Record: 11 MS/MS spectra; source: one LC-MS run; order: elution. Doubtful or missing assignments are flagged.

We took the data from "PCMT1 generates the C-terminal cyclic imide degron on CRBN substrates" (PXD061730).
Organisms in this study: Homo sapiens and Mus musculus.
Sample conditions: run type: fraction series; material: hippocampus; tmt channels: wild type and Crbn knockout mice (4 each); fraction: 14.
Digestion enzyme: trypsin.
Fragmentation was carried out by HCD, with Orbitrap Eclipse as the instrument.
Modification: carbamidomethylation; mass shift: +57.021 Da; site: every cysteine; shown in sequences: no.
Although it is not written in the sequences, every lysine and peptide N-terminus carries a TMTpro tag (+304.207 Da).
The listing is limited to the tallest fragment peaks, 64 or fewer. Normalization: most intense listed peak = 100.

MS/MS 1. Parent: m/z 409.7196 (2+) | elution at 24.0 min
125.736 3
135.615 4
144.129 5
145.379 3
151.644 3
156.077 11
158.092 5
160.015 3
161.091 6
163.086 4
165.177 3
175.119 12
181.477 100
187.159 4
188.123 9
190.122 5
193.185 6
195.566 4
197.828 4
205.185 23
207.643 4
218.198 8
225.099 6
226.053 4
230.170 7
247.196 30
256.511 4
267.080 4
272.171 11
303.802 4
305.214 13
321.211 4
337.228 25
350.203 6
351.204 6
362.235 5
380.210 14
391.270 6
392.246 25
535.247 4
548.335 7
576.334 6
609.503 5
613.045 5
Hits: unassigned

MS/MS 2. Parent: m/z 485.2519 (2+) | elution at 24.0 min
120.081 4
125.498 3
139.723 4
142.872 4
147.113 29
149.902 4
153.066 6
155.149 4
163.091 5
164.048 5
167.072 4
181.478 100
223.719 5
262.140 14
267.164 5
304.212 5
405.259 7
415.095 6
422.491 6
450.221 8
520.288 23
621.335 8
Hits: no reliable match

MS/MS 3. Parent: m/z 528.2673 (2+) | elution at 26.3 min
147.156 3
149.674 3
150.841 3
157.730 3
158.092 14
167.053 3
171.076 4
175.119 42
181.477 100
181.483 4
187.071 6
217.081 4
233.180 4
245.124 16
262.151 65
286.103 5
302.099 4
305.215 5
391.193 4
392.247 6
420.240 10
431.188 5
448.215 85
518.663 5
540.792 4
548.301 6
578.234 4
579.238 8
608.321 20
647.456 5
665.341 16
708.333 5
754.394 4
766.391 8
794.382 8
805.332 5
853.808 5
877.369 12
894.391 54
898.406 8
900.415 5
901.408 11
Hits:
  STDGESR (leaning)
Annotated peaks:
175.119: y1
262.151: y2
391.193: y3
448.215: y4
392.247: b1
608.321: b3
665.341: b4
794.382: b5
158.092: y1-NH3
245.124: y2-NH3
431.188: y4-NH3
766.391: a5
187.071: GE internal
217.081: TD internal
302.099: DGE internal
305.215: whole tag

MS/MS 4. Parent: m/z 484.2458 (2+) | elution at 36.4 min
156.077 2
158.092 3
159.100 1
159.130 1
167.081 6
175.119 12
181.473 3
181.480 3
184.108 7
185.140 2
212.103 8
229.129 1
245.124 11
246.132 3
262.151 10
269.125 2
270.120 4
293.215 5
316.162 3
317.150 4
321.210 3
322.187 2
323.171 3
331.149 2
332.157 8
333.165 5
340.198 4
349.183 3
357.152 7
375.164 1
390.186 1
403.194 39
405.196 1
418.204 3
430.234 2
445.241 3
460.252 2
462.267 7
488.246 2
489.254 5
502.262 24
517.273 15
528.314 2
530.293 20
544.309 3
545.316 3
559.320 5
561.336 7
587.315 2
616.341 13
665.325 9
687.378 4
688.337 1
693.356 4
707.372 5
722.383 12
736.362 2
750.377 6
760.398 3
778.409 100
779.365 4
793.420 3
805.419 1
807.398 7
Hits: unknown

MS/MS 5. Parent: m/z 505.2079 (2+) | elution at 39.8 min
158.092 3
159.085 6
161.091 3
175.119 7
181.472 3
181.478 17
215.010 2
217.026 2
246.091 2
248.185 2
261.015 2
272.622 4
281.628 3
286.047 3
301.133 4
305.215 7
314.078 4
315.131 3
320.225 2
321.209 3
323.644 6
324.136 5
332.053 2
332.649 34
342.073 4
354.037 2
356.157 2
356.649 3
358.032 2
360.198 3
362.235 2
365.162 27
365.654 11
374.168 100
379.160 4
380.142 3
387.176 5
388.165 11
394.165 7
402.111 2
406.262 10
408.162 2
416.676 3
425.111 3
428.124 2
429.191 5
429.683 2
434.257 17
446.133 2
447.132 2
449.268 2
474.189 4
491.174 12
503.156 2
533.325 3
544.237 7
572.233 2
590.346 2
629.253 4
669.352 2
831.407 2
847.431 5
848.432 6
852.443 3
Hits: not identified

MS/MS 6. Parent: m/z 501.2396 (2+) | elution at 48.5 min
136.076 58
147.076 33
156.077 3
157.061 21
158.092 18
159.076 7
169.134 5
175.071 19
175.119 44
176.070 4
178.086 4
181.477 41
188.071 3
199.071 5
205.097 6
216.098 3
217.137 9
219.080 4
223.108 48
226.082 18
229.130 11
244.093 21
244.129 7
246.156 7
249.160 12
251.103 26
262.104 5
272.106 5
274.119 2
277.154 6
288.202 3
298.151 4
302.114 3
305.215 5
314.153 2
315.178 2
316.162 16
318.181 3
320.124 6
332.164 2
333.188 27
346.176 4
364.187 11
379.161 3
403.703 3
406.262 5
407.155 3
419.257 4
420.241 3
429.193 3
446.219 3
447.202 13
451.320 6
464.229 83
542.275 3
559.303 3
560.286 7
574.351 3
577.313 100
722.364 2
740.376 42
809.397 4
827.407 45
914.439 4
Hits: unidentified

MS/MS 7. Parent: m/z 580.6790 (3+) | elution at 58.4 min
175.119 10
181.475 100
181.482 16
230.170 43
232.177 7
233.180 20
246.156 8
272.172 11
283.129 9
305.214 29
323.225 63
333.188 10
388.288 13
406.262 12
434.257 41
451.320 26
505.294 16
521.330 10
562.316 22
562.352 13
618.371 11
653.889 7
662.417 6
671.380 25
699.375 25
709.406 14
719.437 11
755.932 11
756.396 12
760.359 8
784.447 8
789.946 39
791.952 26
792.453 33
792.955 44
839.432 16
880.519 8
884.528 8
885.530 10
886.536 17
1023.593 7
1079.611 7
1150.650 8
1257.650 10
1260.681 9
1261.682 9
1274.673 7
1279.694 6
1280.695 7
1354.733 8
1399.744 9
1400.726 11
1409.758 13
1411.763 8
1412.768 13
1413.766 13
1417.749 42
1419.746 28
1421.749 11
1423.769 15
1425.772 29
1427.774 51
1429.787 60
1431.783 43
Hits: no confident match

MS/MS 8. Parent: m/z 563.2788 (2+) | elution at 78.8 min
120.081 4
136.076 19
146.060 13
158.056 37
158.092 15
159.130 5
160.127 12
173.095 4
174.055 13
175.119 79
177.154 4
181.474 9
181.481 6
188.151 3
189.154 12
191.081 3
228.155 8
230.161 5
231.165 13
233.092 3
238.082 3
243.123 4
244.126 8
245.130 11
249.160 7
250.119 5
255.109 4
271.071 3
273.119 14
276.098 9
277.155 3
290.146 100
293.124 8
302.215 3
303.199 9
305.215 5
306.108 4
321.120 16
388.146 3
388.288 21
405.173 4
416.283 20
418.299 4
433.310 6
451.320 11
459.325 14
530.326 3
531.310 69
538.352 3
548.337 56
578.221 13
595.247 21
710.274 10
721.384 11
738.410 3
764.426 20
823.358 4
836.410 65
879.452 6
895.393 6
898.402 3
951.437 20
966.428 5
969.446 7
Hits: none found

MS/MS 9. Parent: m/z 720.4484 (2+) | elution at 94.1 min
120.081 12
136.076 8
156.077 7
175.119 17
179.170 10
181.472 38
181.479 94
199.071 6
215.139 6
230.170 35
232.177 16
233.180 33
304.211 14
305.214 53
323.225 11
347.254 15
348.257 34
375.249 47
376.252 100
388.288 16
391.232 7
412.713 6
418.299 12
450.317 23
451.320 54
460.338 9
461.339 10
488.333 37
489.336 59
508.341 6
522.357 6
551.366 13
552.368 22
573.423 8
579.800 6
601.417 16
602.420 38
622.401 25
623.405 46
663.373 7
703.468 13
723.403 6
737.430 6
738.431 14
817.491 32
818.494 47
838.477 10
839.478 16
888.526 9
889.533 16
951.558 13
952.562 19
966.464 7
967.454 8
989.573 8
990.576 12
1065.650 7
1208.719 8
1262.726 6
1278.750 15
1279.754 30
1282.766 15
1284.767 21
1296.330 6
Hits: no peptide assigned

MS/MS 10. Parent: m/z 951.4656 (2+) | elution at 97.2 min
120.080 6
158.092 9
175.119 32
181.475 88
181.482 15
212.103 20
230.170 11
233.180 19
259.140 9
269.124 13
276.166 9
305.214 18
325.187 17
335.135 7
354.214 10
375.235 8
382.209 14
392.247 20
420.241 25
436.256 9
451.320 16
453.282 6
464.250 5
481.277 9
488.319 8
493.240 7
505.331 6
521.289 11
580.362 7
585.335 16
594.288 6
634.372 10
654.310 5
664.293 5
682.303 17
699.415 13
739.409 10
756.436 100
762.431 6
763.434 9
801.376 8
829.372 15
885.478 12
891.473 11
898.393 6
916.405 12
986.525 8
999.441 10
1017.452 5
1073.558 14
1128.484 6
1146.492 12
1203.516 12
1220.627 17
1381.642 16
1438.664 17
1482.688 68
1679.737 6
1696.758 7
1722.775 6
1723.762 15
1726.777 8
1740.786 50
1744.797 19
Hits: no confident match

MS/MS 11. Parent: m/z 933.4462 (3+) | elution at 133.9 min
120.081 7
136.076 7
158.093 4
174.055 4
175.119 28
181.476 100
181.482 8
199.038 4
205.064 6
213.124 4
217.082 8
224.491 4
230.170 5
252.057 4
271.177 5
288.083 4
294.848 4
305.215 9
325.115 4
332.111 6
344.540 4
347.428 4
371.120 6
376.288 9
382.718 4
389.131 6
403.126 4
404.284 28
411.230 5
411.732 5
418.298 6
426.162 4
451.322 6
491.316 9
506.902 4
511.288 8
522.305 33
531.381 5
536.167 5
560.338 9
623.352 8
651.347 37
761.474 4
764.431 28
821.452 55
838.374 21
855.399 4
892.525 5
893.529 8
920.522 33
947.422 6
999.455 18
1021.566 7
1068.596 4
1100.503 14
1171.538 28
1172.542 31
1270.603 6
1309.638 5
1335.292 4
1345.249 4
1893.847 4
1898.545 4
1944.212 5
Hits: no reliable match